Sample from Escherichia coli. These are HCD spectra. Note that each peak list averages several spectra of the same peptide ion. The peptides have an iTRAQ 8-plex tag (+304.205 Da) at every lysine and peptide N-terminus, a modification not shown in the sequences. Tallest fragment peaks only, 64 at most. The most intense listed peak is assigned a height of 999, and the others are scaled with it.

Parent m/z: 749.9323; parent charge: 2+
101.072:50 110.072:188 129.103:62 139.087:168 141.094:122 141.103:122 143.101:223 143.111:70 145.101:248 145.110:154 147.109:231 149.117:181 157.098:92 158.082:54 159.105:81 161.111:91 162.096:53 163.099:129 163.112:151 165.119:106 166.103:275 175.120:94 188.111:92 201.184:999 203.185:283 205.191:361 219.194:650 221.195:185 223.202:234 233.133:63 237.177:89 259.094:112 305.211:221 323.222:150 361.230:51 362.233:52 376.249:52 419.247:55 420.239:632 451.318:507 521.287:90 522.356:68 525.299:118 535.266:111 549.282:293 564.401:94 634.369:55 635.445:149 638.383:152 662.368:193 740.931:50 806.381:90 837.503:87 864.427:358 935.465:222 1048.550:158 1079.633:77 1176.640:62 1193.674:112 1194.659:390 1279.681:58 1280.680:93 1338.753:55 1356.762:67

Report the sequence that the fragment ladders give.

The 2+ precursor ion, m/z 749.9323, has neutral mass 1497.850 Da.

Beginning at water plus a proton (19.018), read the y ions from the C-terminus:
y1 451.318: +432.300 = K(+304.21)
y2 564.401: +113.083 = L/I
y3 635.445: +71.044 = A
y5 837.503: +202.058 = possibly A + M, or C + V, or D + S
y7 1079.633: +242.130 = possibly E + L/I
Whole peptide (MH+) minus the last y ion: 419.22 = D with the terminal +304.21

b series, read from the N-terminus, beginning at a proton (1.007):
b1 420.239: +419.232 = D with the terminal +304.21
b2 549.282: +129.043 = E
b3 662.368: +113.086 = L/I
b5 864.427: +202.059 = possibly A + M, or C + V, or D + S
b6 935.465: +71.038 = A
b7 1048.550: +113.085 = L/I
Going from the last b ion to the whole peptide (MH+ minus water): 432.30 = K(+304.21)

Sequence with mass gaps: DEL[202.059]ALK. L is written for L/I.

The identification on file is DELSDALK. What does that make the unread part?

The gap of 202.059 is SD, calculated 202.059.
Total: 1497.850 Da calculated, 1497.850 Da from the precursor.

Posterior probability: 99%
Annotated peaks: 305.211 whole tag, 419.247 y(5)^2+, 420.239 b(1), 451.318 y(1), 521.287 a(2), 549.282 b(2), 564.401 y(2), 634.369 a(3), 635.445 y(3), 662.368 b(3), 740.931 precursor-H2O^2+, 837.503 y(5), 864.427 b(5), 935.465 b(6), 1048.550 b(7), 1079.633 y(7)